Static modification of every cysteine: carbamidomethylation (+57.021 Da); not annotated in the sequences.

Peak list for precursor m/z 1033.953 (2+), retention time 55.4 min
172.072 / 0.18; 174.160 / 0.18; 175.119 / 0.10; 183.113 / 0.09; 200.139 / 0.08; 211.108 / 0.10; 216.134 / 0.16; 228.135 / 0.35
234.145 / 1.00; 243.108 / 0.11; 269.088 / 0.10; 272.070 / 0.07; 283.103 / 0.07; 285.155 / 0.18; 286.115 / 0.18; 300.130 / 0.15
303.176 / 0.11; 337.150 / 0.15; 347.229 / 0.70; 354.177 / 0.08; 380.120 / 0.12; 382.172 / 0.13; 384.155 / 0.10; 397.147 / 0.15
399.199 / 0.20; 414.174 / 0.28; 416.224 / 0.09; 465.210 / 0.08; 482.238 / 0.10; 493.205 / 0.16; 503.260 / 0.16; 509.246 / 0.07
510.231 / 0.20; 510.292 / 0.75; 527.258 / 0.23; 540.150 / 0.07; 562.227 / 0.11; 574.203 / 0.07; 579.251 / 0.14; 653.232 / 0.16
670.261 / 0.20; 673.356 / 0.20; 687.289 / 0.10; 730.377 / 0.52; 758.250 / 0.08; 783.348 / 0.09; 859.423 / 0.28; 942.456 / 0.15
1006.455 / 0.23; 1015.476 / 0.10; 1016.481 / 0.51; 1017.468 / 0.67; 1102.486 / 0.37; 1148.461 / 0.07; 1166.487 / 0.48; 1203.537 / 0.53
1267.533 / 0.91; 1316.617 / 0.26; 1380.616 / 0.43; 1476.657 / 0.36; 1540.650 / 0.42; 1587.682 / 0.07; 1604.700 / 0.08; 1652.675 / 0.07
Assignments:
234.15	y2
347.23	y3
510.29	y4
673.36	y5
730.38	y6
859.42	y7
1006.46	y8
1166.49	y9
1267.53	y10
1380.62	y11
1540.65	y12
228.14	b2
285.16	b3
399.20	b4
527.26	b5
687.29	b6
216.13	y2-H2O
942.46	y8-CH4SO
1102.49	y9-CH4SO
1203.54	y10-CH4SO
1316.62	y11-CH4SO
1476.66	y12-CH4SO
1604.70	y13-CH4SO
211.11	b2-NH3
382.17	b4-NH3
509.25	b5-H2O
510.23	b5-NH3
670.26	b6-NH3
783.35	b7-NH3
200.14	a2
172.07	NG internal
243.11	NQ internal
286.12	NGN internal
300.13	GNQ internal
384.16	GYY internal
414.17	NGNQ internal
Rank 1: INGNQCLTCM[+15.9949]EGYYLSK, probability 0.99
PTMs: oxidation on M10 | Calculated mass: 2065.8907 Da | Intensity explained: 73% | Bond coverage: 14 of 16 | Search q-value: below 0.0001 | Protein: EGF-like domain-containing protein (EHI_006980, A0A8U0WPN4) | Location: 223-239 | Taxon: Entamoeba histolytica

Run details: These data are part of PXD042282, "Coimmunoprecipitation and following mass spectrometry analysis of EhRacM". The biological material was derived from Entamoeba histolytica HM-1:IMSS. The study asks which proteins bind the Rho small GTPase EhRacM, a negative regulator of macropinocytosis in Entamoeba histolytica. HA-tagged EhRacM and an empty HA vector (mock) were expressed in trophozoites, crosslinked, and immunoprecipitated with anti-HA. Three independent co-IP pairs were analysed by shotgun proteomics. The peptides come from proteins digested with trypsin. These spectra were measured on Orbitrap Fusion Lumos.